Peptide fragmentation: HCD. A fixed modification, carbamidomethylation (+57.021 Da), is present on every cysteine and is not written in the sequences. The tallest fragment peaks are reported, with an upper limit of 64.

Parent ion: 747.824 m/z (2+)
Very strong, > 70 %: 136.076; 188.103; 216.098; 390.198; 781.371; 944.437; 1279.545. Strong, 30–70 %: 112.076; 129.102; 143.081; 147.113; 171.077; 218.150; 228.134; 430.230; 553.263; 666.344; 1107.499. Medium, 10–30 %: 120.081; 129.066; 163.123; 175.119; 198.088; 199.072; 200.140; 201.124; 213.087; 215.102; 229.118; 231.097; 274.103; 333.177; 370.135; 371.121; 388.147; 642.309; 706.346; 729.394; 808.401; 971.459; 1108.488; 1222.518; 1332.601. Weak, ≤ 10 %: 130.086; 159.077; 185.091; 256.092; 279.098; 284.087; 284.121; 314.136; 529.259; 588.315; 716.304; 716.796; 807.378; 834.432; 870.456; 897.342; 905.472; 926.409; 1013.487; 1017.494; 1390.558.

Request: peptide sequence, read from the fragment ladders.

Precursor at m/z 747.824 and 2+, hence neutral mass 1493.633 Da.

y fragments, read from the C-terminus, starting with one water and one proton (19.018):
y1 147.113: +128.095 = K
y(n) 333.177: +186.064 = a mass that would fit W, or A + D, or E + G
y(n) 390.198: +57.021 = G
y(n) 553.263: +163.065 = Y
y(n) 666.344: +113.081 = L/I
y(n) 781.371: +115.027 = D
y(n) 944.437: +163.066 = Y
y(n) 1107.499: +163.062 = Y
y(n) 1222.518: +115.019 = D
y(n) 1279.545: +57.027 = G
Delta mass, final y ion to intact peptide (MH+): 215.10 = a mass that would fit N + T, or Q + S

The b-ion series, read from the N-terminus, with a start of 1.007 (one proton):
b2 216.098: +215.091 = a mass that would fit N + T, or Q + S
b4 388.147: +172.049 = a mass that would fit D + G

What the steps support is (215.091 Da)GDYYDLYG(186.064 Da)K; they leave the rest open. L = Leu or Ile.

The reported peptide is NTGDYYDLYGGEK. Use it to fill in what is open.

215.091: NT, 215.091 by calculation
186.064: GE, 186.064 by calculation
Total: 1493.631 Da calculated, 1493.633 Da from the precursor.

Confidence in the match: 99%
Peak assignments:
147.113: y1
333.177: y3
390.198: y4
553.263: y5
666.344: y6
781.371: y7
944.437: y8
1107.499: y9
1222.518: y10
1279.545: y11
216.098: b2
388.147: b4
129.102: y1-H2O
130.086: y1-NH3
198.088: b2-H2O
199.072: b2-NH3
256.092: b3-NH3
370.135: b4-H2O
371.121: b4-NH3
188.103: a2
159.077: internal TG
201.124: internal DL-CO
229.118: internal DL
274.103: internal TGD
279.098: internal DY
136.076: imm Y